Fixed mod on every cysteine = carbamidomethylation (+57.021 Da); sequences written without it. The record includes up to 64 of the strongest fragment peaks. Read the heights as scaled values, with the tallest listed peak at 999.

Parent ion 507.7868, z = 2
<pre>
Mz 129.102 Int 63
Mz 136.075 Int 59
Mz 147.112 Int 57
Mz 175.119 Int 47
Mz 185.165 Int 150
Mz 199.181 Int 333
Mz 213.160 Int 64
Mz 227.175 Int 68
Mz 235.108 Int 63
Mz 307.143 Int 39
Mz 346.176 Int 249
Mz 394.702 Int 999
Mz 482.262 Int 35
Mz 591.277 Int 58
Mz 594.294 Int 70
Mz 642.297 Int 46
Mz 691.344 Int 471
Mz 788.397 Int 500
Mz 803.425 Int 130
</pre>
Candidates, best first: {"ILPPSSLCK": 0.99}
Modifications: only the fixed ones
Monoisotopic mass: 1013.5580 Da
Error: +1.1 ppm
Share of listed intensity explained: 82%
Residues whose order the peaks leave open: S5-L7
Peak labels:
- 394.702: y7 2+
- 788.397: y7
- 691.344: y6
- 199.181: a2
- 346.176: y6 2+
- 594.294: y5
- 227.175: b2
- 129.102: y1-H2O
- 147.112: y1
- 307.143: y2
- 482.262: int PPSSL

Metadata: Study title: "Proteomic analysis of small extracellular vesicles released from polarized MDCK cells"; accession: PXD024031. The sample analysed here came from Canis lupus familiaris. Sample conditions: strain: MDCK; material: small extracellular vesicles (100,000 g pellet) from conditioned medium; medium: culture medium without fetal bovine serum. Digestion of the proteins employed trypsin. Spectra were acquired on Q Exactive.